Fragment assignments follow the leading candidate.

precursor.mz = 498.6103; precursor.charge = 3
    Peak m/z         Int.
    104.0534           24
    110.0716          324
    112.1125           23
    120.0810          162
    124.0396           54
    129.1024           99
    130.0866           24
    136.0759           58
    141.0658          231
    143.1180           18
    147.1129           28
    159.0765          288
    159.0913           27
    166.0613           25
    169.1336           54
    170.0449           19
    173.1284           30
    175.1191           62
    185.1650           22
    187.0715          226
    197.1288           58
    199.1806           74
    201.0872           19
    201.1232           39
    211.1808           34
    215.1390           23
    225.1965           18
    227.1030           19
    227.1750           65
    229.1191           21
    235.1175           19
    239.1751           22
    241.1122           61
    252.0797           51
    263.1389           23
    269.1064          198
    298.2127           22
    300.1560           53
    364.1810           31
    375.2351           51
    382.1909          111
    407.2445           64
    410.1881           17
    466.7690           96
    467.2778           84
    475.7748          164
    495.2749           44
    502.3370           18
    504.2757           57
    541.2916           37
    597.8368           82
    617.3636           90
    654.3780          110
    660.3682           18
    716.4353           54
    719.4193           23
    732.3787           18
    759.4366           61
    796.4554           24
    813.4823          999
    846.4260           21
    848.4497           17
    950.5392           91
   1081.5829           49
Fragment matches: y1 175.1191; y3 375.2351; y4 504.2757; y5 617.3636; y6 716.4353; y7 813.4823; y7++ 407.2445; y8 950.5392; y8++ 475.7748; y9 1081.5829; y9++ 541.2916; y10++ 597.8368; y11++ 654.3780; b2 187.0715; b3 300.1560; y7-NH3 796.4554; y8-H2O++ 466.7690; a2 159.0765; internal PV-CO 169.1336; internal SL-CO 173.1284; internal PV 197.1288; internal LL-CO 199.1806; internal SL 201.1232; internal LL 227.1750; internal HP 235.1175; internal MH-CO 241.1122; internal MH 269.1064; internal LMH 382.1909; internal LLMH 495.2749; imm(M) 104.0534; imm(H) 110.0716
Best hit: GELLMHPVLESLR
P(correct): 0.99
Lower-ranked matches: none
PTMs: none
Formula: C66H112N18O19S
Intensity explained: 73%
Bonds covered: 10 of 12
Protein match: 26S proteasome non-ATPase regulatory subunit 13 (PSMD13, Q9UNM6)
Residues: 214-226
Species: Homo sapiens
Neutral mass: 1492.809 Da
Order not fixed by the main ion series: G1-E2, S11-L12

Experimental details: The sample derives from Homo sapiens. Experimental condition: material: lung tissue; clinical group: lung adenocarcinoma tumor; method: nanoLC-MS/MS, Q Exactive Plus, data-dependent, label-free. Which fragmentation method? HCD.